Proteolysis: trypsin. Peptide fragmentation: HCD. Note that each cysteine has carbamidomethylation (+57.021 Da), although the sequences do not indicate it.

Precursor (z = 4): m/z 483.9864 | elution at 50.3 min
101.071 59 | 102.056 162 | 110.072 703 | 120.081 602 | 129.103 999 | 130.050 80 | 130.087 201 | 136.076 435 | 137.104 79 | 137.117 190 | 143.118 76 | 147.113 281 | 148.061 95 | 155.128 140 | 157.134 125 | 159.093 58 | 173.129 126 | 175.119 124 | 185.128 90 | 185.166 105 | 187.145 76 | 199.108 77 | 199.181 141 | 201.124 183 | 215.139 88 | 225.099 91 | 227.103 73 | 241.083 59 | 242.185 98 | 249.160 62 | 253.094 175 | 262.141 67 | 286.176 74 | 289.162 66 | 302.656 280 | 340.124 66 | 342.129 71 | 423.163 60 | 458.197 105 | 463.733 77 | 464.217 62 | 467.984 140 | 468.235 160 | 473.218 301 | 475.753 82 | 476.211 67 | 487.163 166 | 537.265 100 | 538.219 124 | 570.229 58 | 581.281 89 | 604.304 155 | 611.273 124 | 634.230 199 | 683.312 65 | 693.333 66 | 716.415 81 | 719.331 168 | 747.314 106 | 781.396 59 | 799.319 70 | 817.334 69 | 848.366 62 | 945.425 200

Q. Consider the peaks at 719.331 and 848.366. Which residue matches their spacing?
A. A difference of 129.035 is observed; it matches glutamate (E), residue mass 129.043.

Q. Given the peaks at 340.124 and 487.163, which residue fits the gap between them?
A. The residue mass of methionine (M) with oxidation is 147.035, which matches the gap of 147.039.

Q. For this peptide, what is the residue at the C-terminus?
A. K = lysine.

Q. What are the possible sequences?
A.
- HSDM(ox)FLLKPEDGREDK	0.99

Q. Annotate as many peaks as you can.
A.
mz,ion
102.056,Imm-E
110.072,Imm-H
120.081,Imm-F
129.103,y1-H2O
130.087,y1-NH3
147.113,y1
199.108,internal-PE-CO
225.099,b2
227.103,internal-PE
242.185,internal-LK
262.141,y2
302.656,y5++
340.124,b3
342.129,internal-PED
423.163,b4-CH4SO
458.197,internal-EDGR
464.217,y8-H2O++
467.984,precursor-CH4SO++++
468.235,precursor-CH4SO++++ iso1
473.218,y8++
487.163,b4
537.265,y9++
570.229,b5-CH4SO
604.304,y5
634.230,b5
683.312,b6-CH4SO
719.331,y6
747.314,b6
848.366,y7
945.425,y8

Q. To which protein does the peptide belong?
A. Kelch domain-containing protein 4 (KLHDC4, Q8TBB5), residues 265 to 280.

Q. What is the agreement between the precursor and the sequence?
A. Calc. m/z 483.9835, error +6.1 ppm.

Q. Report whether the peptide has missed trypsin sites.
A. 1: after R13.

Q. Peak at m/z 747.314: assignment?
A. The identity of the m/z 747.314 peak is b6: the first 6 residues (HSDMFL), charge 1+.